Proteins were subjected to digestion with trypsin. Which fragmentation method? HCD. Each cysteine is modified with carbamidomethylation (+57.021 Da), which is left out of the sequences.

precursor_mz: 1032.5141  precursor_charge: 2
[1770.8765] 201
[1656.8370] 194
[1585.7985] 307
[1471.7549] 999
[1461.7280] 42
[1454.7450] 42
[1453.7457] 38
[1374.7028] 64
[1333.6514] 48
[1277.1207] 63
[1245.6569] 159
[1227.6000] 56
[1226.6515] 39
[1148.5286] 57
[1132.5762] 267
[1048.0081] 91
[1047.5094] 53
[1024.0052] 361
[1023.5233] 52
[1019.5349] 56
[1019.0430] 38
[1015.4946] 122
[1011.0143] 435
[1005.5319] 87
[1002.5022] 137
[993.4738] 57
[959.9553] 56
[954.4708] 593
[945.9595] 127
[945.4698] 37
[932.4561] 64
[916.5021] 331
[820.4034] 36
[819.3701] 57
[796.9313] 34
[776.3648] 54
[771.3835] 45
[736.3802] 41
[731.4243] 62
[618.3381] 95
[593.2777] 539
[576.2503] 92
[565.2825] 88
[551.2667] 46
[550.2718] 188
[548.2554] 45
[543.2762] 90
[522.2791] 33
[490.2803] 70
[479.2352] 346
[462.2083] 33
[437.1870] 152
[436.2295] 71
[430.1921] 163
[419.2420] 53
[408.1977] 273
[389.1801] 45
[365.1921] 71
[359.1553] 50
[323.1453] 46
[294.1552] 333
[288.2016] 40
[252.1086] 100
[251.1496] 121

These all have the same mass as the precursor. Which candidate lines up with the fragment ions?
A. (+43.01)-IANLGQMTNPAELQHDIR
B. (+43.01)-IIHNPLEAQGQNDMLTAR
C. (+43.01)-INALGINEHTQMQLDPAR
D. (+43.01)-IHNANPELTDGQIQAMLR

(+43.01)-IHNANPELTDGQIQAMLR (D). Ion types: b and y; matched: 4 for A, 5 for B, 2 for C and 22 for D.

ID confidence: 99%
Identified fragments: {"252.1086": "int. HN", "288.2016": "y2", "294.1552": "b2", "323.1453": "int. HNA", "408.1977": "b3", "419.2420": "y3", "437.1870": "int. HNAN", "462.2083": "b4-NH3", "479.2352": "b4", "490.2803": "y4", "565.2825": "a5", "576.2503": "b5-NH3", "593.2777": "b5", "618.3381": "y5", "731.4243": "y6", "736.3802": "y13 2+", "819.3701": "b7", "820.4034": "y15-NH3 2+", "916.5021": "y8", "932.4561": "b8", "945.9595": "y17-NH3 2+", "954.4708": "y17 2+", "1015.4946": "b9-H2O", "1024.0052": "precursor-NH3 2+", "1132.5762": "y10", "1148.5286": "b10", "1245.6569": "y11", "1374.7028": "y12", "1453.7457": "y13-H2O", "1454.7450": "y13-H2O iso1", "1471.7549": "y13", "1585.7985": "y14", "1656.8370": "y15", "1770.8765": "y16"}